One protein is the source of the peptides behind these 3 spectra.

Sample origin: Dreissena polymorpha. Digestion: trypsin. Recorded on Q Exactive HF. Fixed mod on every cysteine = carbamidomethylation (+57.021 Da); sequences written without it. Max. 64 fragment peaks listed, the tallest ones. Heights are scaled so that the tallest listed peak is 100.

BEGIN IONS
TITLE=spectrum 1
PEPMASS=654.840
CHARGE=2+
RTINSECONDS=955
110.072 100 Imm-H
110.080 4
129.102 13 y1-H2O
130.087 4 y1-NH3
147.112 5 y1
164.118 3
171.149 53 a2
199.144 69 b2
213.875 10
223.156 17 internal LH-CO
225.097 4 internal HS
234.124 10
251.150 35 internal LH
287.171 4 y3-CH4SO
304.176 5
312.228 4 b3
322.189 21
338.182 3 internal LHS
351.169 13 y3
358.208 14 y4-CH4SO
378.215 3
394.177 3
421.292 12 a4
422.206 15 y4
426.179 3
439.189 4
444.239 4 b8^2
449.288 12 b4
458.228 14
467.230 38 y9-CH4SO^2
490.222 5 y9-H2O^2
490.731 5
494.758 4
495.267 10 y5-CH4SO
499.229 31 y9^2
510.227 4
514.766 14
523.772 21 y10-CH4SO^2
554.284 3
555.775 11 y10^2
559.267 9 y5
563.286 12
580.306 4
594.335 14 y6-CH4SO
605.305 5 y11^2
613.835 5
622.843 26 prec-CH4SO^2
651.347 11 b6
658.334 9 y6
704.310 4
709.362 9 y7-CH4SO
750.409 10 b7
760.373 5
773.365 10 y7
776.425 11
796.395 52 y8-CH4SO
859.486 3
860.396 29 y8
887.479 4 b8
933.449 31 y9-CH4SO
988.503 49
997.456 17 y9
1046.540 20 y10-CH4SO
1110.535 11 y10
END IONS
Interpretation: VVLHSDVHAGM(ox)K - 0.99

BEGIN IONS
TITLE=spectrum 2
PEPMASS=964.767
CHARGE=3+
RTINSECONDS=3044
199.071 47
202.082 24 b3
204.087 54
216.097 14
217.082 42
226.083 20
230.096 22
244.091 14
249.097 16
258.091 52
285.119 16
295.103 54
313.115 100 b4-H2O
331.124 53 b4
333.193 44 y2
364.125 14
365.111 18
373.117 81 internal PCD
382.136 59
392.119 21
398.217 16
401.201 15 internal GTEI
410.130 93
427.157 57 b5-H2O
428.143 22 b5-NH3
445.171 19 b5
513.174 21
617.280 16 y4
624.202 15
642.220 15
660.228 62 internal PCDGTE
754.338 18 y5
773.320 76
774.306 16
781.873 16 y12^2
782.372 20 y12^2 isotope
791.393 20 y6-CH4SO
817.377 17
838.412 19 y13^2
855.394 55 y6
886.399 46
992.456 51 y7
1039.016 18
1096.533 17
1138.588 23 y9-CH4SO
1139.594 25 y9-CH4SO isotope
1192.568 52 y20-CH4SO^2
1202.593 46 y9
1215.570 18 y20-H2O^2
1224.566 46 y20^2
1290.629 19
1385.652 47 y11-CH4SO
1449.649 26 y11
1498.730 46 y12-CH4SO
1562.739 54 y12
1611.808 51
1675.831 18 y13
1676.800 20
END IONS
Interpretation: GGSENPCDGTEIILCSPIHTHM(ox)HWK - 0.99

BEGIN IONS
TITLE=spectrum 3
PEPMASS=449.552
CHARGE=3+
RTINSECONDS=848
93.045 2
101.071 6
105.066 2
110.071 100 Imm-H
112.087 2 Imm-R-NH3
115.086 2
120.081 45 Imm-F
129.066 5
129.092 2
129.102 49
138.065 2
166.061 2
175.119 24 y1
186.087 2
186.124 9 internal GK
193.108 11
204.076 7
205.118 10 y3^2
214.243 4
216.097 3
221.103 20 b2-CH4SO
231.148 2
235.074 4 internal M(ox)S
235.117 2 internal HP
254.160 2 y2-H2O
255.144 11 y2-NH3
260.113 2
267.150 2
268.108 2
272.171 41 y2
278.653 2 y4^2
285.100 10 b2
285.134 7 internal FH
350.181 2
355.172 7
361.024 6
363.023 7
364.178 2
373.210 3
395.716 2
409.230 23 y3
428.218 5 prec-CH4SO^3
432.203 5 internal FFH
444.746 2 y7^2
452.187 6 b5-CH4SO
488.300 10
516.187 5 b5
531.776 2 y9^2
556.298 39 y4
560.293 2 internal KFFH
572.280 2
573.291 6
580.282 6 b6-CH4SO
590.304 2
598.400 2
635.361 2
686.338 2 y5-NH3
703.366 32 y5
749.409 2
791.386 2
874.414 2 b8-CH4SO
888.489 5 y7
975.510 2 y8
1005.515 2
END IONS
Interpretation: HM(ox)SSGKFFHPR - 0.99

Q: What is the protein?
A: Uncharacterized protein (DPMN_089093, A0A9D4KVR5).

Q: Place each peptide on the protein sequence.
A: HMSSGKFFHPR (9-19), GGSENPCDGTEIILCSPIHTHMHWK (20-44), VVLHSDVHAGMK (123-134).

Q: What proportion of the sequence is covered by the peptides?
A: 48 of its 150 residues (32%).